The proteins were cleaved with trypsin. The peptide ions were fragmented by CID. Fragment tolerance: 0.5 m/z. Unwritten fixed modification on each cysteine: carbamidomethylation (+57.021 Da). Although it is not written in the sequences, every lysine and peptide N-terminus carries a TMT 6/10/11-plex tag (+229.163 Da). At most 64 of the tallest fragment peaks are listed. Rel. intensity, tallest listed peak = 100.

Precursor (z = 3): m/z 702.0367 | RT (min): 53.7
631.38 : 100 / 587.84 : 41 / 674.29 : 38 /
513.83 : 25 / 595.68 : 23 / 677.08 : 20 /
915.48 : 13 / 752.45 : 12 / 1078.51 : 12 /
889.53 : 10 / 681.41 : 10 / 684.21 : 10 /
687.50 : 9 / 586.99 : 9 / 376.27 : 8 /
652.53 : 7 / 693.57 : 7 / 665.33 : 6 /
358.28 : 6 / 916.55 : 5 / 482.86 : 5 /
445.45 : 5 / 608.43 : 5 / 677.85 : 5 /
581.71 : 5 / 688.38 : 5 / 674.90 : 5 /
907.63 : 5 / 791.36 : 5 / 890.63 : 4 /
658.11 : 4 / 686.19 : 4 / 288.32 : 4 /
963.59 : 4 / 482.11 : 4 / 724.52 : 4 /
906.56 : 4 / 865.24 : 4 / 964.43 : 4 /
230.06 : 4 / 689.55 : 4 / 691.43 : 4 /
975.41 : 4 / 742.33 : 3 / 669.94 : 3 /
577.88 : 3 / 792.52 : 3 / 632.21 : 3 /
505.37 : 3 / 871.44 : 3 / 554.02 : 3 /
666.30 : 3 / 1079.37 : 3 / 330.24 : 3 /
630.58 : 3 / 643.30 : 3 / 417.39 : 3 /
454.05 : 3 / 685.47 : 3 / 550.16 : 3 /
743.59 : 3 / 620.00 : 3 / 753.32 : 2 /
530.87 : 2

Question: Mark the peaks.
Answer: 358.28 y1-18, 376.27 y1, 505.37 y2, 513.83 b8(2+), 595.68 b9(2+), 608.43 y7(2+), 665.33 y3, 666.30 y3 13C, 677.08 b10(2+), 752.45 y4, 753.32 y4 13C, 889.53 b7, 890.63 b7 13C, 915.48 y5, 916.55 y5 13C, 1078.51 y6, 1079.37 y6 13C

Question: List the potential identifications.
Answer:
#1 VALAGTFHYYSCEK (prob. 0.99)

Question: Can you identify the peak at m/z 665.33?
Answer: The m/z 665.33 peak is y3, meaning the last 3 residues (CEK), charge 1+.